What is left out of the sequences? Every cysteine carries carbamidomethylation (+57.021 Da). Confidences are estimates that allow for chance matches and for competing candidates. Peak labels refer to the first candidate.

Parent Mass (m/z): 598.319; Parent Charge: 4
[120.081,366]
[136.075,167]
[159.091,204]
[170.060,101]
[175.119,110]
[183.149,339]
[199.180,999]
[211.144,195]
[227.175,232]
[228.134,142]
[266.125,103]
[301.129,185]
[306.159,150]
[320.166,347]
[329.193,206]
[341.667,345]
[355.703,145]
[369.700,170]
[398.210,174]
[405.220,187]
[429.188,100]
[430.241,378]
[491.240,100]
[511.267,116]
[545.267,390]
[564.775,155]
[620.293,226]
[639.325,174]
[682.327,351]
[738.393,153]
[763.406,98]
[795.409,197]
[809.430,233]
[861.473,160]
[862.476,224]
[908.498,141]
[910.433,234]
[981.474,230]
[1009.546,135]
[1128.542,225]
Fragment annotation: 175.12: y1; 329.19: y3; 430.24: y4; 545.27: y5; 682.33: y6; 341.67: y6++; 795.41: y7; 398.21: y7++; 910.43: y8; 981.47: y9; 491.24: y9++; 1128.54: y10; 564.78: y10++; 227.18: b2; 620.29: y11-NH3++; 199.18: a2; 183.15: int(IP-CO); 211.14: int(IP); 228.13: int(QV); 266.13: int(HQ); 301.13: int(YH); 429.19: int(YHQ); 511.27: int(PIYH); 639.33: int(PIYHQ); 738.39: int(PIYHQV); 120.08: immonium F; 136.08: immonium Y
Sequence: LIPIYHQVAVQFADLHDTPGR 0.99
Elemental formula: C110H168N30O30; Theoretical neutral mass: 2389.2543 Da; Intensity explained: 74%; Cleavages seen: 10 of 20; Neutral mass: 2389.247 Da; Specificity: one end was not made by the enzyme; Residues whose order the peaks leave open: P3-Q11, P19-G20

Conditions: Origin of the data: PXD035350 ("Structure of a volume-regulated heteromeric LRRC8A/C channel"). Species listed for the study: Homo sapiens and Mus musculus. The proteins had been digested by trypsin. The mass spectrometer used for acquisition was Orbitrap Exploris 480.